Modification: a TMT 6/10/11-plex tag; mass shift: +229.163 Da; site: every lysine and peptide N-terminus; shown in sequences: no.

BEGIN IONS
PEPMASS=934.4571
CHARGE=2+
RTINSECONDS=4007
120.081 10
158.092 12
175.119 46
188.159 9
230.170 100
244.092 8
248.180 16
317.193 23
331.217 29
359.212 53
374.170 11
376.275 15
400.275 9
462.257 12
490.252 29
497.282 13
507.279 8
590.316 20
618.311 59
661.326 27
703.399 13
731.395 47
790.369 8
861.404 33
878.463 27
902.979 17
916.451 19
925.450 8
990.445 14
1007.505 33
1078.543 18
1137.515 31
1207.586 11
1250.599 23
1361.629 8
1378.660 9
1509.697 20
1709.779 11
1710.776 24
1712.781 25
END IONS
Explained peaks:
175.119	y1 +R
317.193	y3 +AA
661.326	y6 +TNE
790.369	y7 +E
861.404	y8 +A
990.445	y9 +E
1137.515	y10 +F
1250.599	y11 +L
1378.660	y12 +Q
1509.697	y13 +M
359.212	b1 +E
490.252	b2 +M
618.311	b3 +Q
731.395	b4 +L
878.463	b5 +F
1007.505	b6 +E
1078.543	b7 +A
1207.586	b8 +E
158.092	y1-NH3
1361.629	y12-NH3
331.217	a1
462.257	a2
590.316	a3
703.399	a4
925.450	prec-H2O(2+)
244.092	internal-NE
120.081	imm. F
230.170	cleaved tag
Plausible peptides:
- EMQLFEAETNEAAR (confidence 0.99)
Chemical formula: C76[13C]4H127N20[15N]O28S
Theoretical neutral mass: 1866.8985 Da
Mass error: +0.6 ppm
Matched intensity: 81%
Bond coverage: 10 of 13
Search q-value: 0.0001
Precursor neutral mass: 1866.900 Da

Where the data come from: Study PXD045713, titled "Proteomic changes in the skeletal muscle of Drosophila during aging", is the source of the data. Taxonomy: Drosophila melanogaster. Protein digestion was performed with trypsin. Instrument = Orbitrap Fusion; fragmentation = HCD.